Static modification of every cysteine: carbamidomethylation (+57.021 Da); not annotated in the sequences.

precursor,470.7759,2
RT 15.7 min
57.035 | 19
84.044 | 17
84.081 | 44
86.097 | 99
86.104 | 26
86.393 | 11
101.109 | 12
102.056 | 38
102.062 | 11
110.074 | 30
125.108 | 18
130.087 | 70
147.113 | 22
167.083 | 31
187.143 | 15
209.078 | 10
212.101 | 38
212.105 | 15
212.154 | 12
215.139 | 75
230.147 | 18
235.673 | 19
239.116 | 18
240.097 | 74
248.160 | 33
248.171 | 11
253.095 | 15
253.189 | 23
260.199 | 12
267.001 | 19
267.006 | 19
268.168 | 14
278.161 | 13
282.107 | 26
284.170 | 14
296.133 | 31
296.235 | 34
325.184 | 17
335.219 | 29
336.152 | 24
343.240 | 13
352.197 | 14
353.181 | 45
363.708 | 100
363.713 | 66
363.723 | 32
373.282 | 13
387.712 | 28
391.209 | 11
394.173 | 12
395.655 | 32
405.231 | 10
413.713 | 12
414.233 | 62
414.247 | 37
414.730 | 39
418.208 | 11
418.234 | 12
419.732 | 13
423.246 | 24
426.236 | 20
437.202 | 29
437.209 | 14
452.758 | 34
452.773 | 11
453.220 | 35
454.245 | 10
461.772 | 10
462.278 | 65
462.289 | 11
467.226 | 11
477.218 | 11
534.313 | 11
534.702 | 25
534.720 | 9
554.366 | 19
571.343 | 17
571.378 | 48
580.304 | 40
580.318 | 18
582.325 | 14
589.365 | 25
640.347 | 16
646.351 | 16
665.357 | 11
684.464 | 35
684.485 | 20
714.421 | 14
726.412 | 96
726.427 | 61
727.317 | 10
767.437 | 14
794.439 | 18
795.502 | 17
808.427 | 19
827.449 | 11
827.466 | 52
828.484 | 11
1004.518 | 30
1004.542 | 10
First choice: LTHDIITK (almost certain)
Mods: none
Calculated mass: 939.5389 Da
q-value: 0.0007
Protein: Alpha-1-antitrypsin (SERPINA1, P01009)
Protein positions: 291-298
Taxon: Homo sapiens
Residues whose order the peaks leave open: none
Peak identities: 86.097 = imm L/I; 726.412 = y6; 215.139 = b2; 130.087 = y1-NH3; 363.713 = y6^2+; 414.233 = y7^2+; 827.466 = y7; 84.081 = imm K-NH3; 580.304 = b5; 248.160 = y2; 110.074 = imm H; 147.113 = y1; 230.147 = y2-H2O; 794.439 = b7; 571.343 = y5-H2O; 187.143 = a2; 352.197 = b3; 101.109 = imm K; 467.226 = b4; 461.772 = p-H2O^2+; 405.231 = y7-H2O^2+

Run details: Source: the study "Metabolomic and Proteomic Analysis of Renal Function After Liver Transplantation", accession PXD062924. Species sampled: Homo sapiens. Conditions of this sample: run type: pooled QC; method: iterative MS/MS, 8 µl injection, HSA/immunoglobulin depleted. The digestion used trypsin. For these spectra the fragmentation method was CID.